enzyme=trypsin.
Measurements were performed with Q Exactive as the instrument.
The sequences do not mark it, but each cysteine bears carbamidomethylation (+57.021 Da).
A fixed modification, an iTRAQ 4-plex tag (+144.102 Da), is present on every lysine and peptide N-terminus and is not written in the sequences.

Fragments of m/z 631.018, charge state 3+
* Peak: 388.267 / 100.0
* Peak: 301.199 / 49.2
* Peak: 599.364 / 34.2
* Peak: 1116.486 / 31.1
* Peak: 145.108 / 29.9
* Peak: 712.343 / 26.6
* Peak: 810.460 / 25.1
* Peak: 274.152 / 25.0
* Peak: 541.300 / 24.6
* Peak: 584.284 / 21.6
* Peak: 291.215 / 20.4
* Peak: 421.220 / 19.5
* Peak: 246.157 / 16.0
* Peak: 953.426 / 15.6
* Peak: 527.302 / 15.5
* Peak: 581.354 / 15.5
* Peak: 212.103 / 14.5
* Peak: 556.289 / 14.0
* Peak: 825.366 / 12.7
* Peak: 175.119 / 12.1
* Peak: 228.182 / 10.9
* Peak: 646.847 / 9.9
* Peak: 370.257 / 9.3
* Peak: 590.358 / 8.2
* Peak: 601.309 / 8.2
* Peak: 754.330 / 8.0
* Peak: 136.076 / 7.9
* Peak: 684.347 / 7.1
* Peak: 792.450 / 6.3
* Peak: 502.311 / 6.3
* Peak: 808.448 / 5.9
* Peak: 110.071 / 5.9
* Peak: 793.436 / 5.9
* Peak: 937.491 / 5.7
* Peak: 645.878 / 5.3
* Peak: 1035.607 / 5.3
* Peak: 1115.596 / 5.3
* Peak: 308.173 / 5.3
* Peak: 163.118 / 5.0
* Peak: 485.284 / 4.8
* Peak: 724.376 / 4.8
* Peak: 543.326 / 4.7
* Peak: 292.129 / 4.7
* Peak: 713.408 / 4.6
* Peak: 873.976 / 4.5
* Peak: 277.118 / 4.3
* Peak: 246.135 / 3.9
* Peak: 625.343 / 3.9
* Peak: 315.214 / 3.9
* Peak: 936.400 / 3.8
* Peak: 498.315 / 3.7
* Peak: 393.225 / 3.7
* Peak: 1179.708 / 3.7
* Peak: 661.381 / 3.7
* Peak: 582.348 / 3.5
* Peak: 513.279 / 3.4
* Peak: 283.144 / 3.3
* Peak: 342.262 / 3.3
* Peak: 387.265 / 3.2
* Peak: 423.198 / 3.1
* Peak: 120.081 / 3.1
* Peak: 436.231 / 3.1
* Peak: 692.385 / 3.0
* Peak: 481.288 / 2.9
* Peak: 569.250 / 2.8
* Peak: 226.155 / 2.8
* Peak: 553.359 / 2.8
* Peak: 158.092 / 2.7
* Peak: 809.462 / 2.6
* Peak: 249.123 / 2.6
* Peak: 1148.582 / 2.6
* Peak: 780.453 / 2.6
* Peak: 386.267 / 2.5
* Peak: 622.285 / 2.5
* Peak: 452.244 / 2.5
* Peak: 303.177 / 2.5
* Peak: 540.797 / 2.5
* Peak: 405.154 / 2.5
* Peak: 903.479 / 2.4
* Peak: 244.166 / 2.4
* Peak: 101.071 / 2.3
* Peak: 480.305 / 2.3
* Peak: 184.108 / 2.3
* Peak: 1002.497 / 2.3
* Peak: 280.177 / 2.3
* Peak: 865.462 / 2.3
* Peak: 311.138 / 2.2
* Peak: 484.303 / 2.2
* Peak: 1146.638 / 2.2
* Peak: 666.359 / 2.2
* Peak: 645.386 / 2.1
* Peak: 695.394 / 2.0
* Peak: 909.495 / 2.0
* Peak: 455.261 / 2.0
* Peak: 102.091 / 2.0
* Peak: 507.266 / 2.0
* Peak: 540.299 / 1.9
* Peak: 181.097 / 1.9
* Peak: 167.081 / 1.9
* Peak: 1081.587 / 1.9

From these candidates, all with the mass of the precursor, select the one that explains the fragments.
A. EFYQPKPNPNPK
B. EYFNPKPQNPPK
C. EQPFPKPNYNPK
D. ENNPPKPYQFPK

Selected: A, EFYQPKPNPNPK. Tally of matched b and y ions: 15 for A, 7 for B, 5 for C and 4 for D.

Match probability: 99%
Peak labels:
101.071 → imm. Q
120.081 → imm. F
136.076 → imm. Y
145.108 → cleaved tag
184.108 → int(PN-CO)
212.103 → int(PN)
246.157 → a1
274.152 → b1
283.144 → int(FY-CO)
291.215 → y1
292.129 → int(YQ)
311.138 → int(FY)
370.257 → y2-H2O
388.267 → y2
393.225 → a2
421.220 → b2
423.198 → int(PNPN)
484.303 → y3-H2O
485.284 → y3-NH3
498.315 → int(QPK)
502.311 → y3
541.300 → b6++
556.289 → a3
581.354 → y4-H2O
584.284 → b3
590.358 → y8++
599.364 → y4
625.343 → precursor-NH3+++
645.878 → y9-NH3++
646.847 → b8++
661.381 → int(YQPK)
684.347 → a4
712.343 → b4
713.408 → y5
792.450 → int(PKPNPN)
793.436 → y6-NH3
810.460 → y6
1081.587 → b6
1179.708 → y8